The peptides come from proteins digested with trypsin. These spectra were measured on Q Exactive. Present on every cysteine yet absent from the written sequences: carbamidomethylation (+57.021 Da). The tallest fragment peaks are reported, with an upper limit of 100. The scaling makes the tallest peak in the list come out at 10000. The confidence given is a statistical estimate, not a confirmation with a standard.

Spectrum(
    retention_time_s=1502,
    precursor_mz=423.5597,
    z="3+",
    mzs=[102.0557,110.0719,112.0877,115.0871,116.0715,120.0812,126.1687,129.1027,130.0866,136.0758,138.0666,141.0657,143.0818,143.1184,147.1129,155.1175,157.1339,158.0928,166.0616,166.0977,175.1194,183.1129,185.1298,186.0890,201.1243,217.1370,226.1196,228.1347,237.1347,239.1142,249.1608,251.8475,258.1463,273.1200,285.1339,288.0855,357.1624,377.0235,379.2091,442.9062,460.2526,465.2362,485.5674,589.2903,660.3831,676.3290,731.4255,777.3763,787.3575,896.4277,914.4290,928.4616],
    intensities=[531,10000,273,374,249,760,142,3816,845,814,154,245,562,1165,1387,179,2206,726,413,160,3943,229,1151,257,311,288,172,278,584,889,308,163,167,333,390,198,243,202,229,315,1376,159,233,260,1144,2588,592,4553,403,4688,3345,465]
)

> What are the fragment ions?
{"y1+ +R": 175.12, "y4+ +GLD": 460.25, "y5+ +E": 589.29, "y6+ +S": 676.33, "y7+ +T": 777.38, "y8+ +H": 914.43, "b2+ +IA": 185.13, "y1-NH3+": 158.09, "y2-NH3+": 273.12, "y8-H2O+": 896.43, "a2+": 157.13, "int(AA-CO)": 115.09, "int(AA)": 143.08, "int(VH)": 237.13, "int(HT)": 239.11, "int(AAVH)": 379.21, "imm E": 102.06, "imm H": 110.07, "imm R-NH3": 112.09}

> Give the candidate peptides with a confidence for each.
IAAVHTSEGLDR
Assignment confidence: very strong, 99%

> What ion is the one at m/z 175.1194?
Peak at m/z 175.1194, assigned y1+: the last residue (R), charge 1+.

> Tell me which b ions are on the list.
b2.

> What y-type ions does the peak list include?
y1, y4, y5, y6, y7 and y8.

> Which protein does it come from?
Transcription-repair-coupling factor (mfd, A0A0B7H1N6, Treponema phagedenis), residues 1043 to 1054.